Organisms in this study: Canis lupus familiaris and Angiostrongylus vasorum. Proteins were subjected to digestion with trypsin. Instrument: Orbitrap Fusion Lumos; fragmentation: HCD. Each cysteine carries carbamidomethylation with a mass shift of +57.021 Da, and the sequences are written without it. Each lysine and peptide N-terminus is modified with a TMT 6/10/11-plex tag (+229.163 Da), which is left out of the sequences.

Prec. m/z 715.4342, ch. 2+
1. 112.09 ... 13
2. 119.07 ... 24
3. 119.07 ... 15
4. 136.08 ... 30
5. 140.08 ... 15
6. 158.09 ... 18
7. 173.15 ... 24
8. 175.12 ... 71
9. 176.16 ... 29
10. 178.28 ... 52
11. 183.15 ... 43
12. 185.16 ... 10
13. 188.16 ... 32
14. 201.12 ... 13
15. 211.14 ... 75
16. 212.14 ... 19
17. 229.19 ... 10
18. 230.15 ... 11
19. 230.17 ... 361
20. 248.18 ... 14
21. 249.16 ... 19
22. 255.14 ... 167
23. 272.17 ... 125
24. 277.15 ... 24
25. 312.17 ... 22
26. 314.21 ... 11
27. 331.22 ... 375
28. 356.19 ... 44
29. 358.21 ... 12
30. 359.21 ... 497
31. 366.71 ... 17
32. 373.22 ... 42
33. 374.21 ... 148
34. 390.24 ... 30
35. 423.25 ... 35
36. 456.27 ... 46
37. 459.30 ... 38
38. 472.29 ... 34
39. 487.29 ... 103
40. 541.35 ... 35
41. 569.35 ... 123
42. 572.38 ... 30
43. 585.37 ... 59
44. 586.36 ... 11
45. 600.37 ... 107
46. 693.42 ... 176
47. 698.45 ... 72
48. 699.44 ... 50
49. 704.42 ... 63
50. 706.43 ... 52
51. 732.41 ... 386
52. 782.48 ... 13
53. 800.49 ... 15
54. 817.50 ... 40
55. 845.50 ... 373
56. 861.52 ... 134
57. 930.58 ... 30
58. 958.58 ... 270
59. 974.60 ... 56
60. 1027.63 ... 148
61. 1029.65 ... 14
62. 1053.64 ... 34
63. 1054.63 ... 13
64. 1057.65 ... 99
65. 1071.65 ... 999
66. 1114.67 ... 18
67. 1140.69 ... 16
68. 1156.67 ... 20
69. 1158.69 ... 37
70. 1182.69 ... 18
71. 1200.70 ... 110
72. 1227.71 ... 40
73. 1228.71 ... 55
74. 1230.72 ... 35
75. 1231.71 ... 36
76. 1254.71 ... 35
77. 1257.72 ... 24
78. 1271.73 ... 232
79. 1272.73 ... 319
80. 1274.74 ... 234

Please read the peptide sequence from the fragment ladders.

The precursor, m/z 715.4342 with charge state 2+, has neutral mass 1428.854 Da.

y ladder from the C-terminus, baseline water + proton = 19.018:
y1 175.12: +156.10 = R
y2 272.17: +97.05 = P
y3 373.22: +101.05 = T
y4 472.29: +99.07 = V
y5 585.37: +113.08 = L/I
y6 698.45: +113.08 = L/I
y7 861.52: +163.07 = Y
y8 974.60: +113.08 = L/I
y9 1071.65: +97.05 = P
MH+ - last y ion: 358.21 = E with the terminal +229.16

We read the b series from the N-terminus, starting from a proton (1.007):
b1 359.21: +358.20 = E with the terminal +229.16
b2 456.27: +97.06 = P
b3 569.35: +113.08 = L/I
b4 732.41: +163.06 = Y
b5 845.50: +113.09 = L/I
b6 958.58: +113.08 = L/I
b7 1057.65: +99.07 = V
b8 1158.69: +101.04 = T
Going from the last b ion to the whole peptide (MH+ minus water): 253.16 = perhaps P + R (order unknown)

It matches EPLYILVTPR, which is 1428.854 Da by calculation. The steps do not tell L from I, so the letters chosen there are not shown by the ladders.

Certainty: 0.99
Peaks accounted for: 112.09 -> imm. R-NH3 | 136.08 -> imm. Y | 158.09 -> y1-NH3 | 175.12 -> y1 | 183.15 -> int PL-CO | 201.12 -> int VT | 211.14 -> int PL | 230.17 -> whole tag | 249.16 -> int LY-CO | 255.14 -> y2-NH3 | 272.17 -> y2 | 277.15 -> int LY | 314.21 -> int LVT | 331.22 -> a1 | 356.19 -> y3-NH3 | 359.21 -> b1 | 373.22 -> y3 | 374.21 -> int PLY | 390.24 -> int LYI | 456.27 -> b2 | 472.29 -> y4 | 487.29 -> int PLYI | 541.35 -> a3 | 569.35 -> b3 | 585.37 -> y5 | 600.37 -> int PLYIL | 698.45 -> y6 | 699.44 -> int PLYILV | 704.42 -> a4 | 706.43 -> precursor-H2O^2 | 732.41 -> b4 | 817.50 -> a5 | 845.50 -> b5 | 861.52 -> y7 | 930.58 -> a6 | 958.58 -> b6 | 974.60 -> y8 | 1029.65 -> a7 | 1053.64 -> y9-H2O | 1054.63 -> y9-NH3 | 1057.65 -> b7 | 1071.65 -> y9 | 1140.69 -> b8-H2O | 1158.69 -> b8